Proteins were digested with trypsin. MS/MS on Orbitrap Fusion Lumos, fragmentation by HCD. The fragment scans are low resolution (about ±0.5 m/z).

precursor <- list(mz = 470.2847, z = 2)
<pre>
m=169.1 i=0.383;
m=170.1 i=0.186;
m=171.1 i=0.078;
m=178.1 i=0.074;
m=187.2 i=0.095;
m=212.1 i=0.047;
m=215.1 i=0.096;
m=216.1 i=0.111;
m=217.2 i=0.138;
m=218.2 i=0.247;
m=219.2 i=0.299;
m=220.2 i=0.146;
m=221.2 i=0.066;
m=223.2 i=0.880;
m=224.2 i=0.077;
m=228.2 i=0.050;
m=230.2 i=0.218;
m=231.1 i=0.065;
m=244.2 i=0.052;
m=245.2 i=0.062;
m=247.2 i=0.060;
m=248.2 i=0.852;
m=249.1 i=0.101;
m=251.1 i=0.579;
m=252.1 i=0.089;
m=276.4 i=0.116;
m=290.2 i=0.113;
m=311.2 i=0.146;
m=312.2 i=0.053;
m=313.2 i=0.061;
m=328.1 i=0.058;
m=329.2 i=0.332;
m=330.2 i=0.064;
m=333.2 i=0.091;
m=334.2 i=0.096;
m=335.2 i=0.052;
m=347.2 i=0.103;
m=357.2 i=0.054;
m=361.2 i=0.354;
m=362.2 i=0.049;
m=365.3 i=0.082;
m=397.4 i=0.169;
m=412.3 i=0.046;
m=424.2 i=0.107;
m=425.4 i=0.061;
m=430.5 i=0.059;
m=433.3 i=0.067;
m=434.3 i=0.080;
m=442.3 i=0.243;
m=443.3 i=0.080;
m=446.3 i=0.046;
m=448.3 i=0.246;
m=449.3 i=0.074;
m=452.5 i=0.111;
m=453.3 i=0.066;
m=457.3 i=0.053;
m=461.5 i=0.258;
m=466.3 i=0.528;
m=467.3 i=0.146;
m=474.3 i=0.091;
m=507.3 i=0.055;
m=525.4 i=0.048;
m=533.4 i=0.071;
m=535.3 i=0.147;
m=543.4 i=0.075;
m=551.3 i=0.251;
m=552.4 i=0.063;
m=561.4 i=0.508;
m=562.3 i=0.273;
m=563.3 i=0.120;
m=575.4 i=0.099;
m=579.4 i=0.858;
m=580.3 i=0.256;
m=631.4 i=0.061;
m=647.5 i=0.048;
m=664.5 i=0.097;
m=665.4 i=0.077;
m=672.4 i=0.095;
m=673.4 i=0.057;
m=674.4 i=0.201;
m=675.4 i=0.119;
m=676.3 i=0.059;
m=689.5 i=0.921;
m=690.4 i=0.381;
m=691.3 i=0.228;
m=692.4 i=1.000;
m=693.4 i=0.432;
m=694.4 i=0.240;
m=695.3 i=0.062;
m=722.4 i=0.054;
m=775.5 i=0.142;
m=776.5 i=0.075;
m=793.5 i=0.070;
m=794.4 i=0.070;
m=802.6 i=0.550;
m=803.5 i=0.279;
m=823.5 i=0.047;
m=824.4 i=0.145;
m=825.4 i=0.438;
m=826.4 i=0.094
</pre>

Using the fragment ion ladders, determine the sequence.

Neutral mass 938.555 Da (precursor m/z 470.2847, 2+).

y series, C-terminal end first, starting from the mass of water plus a proton (19.018):
y2 248.2: +229.2 = tentatively D + N, or K/Q + T, order unknown
y3 361.2: +113.0 = L/I
y4 474.3: +113.1 = L/I
y5 575.4: +101.1 = T
y6 689.5: +114.1 = N
y7 802.6: +113.1 = L/I
End of the y ladder to MH+: 137.0 = H

b ions in order from the N-terminus, measured from a proton (1.007):
b2 251.1: +250.1 = tentatively H + L/I, or S + Y, order unknown
b3 365.3: +114.2 = N
b4 466.3: +101.0 = T
b5 579.4: +113.1 = L/I
b6 692.4: +113.0 = L/I
b7 793.5: +101.1 = T
From the final b ion to the whole peptide (MH+ minus water): 128.1 = K/Q

The peptide comes out as HINTIITK, calculated mass 938.555 Da. Note that the steps do not separate L from I or K from Q.

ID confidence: very strong
Fragment matches:
- 223.2: a2+
- 230.2: y2-H2O+
- 248.2: y2+
- 251.1: b2+
- 347.2: b3-H2O+
- 361.2: y3+
- 362.2: y3+ iso1
- 365.3: b3+
- 448.3: b4-H2O+
- 457.3: y4-NH3+
- 461.5: prec-H2O++
- 466.3: b4+
- 467.3: b4+ iso1
- 474.3: y4+
- 561.4: b5-H2O+
- 575.4: y5+
- 579.4: b5+
- 580.3: b5+ iso1
- 664.5: a6+
- 672.4: y6-NH3+
- 674.4: b6-H2O+
- 689.5: y6+
- 690.4: y6+ iso1
- 692.4: b6+
- 693.4: b6+ iso1
- 775.5: b7-H2O+
- 793.5: b7+
- 802.6: y7+
- 803.5: y7+ iso1